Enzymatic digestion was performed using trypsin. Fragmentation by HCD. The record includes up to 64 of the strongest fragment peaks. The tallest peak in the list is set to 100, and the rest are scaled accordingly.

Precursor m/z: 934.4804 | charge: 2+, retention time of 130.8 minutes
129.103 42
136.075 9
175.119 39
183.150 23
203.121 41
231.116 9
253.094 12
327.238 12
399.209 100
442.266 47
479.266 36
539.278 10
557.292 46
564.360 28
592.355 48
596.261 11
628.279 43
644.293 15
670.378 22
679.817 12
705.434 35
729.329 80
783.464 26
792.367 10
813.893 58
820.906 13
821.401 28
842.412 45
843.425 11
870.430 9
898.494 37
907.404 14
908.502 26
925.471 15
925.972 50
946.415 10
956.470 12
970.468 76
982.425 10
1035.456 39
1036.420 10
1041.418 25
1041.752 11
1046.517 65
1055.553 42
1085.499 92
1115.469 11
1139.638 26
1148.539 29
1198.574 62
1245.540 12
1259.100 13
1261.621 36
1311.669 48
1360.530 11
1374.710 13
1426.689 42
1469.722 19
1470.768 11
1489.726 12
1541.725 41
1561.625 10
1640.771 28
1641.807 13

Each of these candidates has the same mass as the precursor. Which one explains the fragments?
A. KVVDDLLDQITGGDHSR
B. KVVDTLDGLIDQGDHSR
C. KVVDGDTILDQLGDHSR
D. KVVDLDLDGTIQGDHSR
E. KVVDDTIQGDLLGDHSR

Best fit: A
For the b and y ions, the match counts are 21 for A, 10 for B, 10 for C, 16 for D and 12 for E.

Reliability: very strong, 99%
Peak assignments: 175.12 [y1+], 399.21 [y3+], 628.28 [y6+], 729.33 [y7+], 842.41 [y8+], 970.47 [y9+], 1085.50 [y10+], 1198.57 [y11+], 1311.67 [y12+], 1426.69 [y13+], 1541.73 [y14+], 1640.77 [y15+], 820.91 [y15++], 870.43 [y16++], 327.24 [b3+], 442.27 [b4+], 557.29 [b5+], 670.38 [b6+], 783.46 [b7+], 898.49 [b8+], 1139.64 [b10+], 539.28 [b5-H2O+], 925.47 [prec-H2O++], 925.97 [prec-NH3++], 253.09 [int(DH)]